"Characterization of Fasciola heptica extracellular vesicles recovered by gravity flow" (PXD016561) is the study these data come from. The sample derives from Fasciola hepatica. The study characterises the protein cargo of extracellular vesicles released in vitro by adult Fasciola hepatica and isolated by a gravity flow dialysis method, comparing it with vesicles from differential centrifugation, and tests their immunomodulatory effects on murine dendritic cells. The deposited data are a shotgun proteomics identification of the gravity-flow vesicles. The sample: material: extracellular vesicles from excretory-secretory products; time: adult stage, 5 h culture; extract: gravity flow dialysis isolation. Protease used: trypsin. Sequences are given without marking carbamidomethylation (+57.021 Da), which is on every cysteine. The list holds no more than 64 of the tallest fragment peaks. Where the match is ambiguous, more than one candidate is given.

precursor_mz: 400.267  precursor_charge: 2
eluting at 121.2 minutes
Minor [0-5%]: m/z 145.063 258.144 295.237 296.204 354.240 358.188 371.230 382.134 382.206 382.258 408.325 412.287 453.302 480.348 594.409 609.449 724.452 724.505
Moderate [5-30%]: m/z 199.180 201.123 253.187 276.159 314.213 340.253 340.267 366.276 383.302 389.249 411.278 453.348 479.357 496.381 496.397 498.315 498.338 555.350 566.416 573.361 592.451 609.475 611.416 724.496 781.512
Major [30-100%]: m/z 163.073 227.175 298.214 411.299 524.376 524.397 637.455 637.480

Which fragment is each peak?
163.07 (y(2)+), 276.16 (y(3)+), 573.36 (y(6)+), 227.18 (b(2)+), 411.30 (b(4)+), 524.38 (b(5)+), 637.46 (b(6)+), 724.50 (b(7)+), 145.06 (y(2)-H2O+), 258.14 (y(3)-H2O+), 371.23 (y(4)-H2O+), 555.35 (y(6)-H2O+), 199.18 (a(2)+), 383.30 (a(4)+), 201.12 (internal-IS), 298.21 (internal-LLA)

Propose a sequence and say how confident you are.
LLLALISG
Chance of being right: 98%

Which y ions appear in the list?
y2, y3 and y6.

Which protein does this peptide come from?
Annexin (D915_007003, A0A4E0RZC0), residues 902 to 909.

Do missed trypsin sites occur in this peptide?
None present.

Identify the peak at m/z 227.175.
It is b(2)+ at m/z 227.175: the first 2 residues (LL), charge 1+.